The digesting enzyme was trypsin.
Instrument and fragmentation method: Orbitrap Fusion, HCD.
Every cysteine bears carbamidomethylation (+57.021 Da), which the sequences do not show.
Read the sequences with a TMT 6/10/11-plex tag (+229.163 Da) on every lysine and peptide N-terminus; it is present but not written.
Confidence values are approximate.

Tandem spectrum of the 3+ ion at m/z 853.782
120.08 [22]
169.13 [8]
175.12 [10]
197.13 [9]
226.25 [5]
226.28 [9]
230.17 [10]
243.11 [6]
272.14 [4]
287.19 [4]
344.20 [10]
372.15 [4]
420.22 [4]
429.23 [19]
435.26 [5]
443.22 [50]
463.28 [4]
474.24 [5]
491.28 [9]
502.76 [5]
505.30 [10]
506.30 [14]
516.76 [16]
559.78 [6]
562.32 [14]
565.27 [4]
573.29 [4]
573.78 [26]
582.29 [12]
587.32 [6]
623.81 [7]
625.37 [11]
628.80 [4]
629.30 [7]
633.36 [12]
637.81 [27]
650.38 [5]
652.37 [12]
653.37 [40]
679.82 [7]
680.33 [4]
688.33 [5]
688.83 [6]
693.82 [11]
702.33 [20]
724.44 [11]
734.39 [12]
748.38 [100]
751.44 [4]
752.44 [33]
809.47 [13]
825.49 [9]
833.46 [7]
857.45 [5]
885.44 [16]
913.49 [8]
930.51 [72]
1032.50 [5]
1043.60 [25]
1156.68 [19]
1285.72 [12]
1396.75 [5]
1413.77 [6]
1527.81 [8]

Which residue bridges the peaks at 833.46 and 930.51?
They sit 97.05 apart, and that matches proline (P) (residue mass 97.05).

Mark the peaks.
175.12 = y1+, 474.24 = y4+, 587.32 = y5+, 734.39 = y6+, 833.46 = y7+, 930.51 = y8+, 1043.60 = y9+, 1156.68 = y10+, 1285.72 = y11+, 491.28 = b2+, 562.32 = b3+, 633.36 = b4+, 748.38 = b5+, 885.44 = b6+, 443.22 = b6++, 1032.50 = b7+, 516.76 = b7++, 573.78 = b8++, 637.81 = b9++, 702.33 = b10++, 272.14 = y2-NH3+, 1396.75 = y12-NH3+, 565.27 = b8-NH3++, 628.80 = b9-H2O++, 629.30 = b9-NH3++, 693.82 = b10-NH3++, 463.28 = a2+, 857.45 = a6+, 169.13 = int. PV-CO, 197.13 = int. PV, 243.11 = int. NQ, 372.15 = int. NQE, 120.08 = immonium F, 230.17 = whole tag

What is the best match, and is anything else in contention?
NFAADHFNQEILPVFLNANR, firm, 99%

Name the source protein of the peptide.
Aspartate--tRNA ligase, mitochondrial (DARS2, Q6PI48), residues 389 to 408.

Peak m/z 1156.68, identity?
m/z 1156.68 represents y10+, namely the last 10 residues (ILPVFLNANR), charge 1+.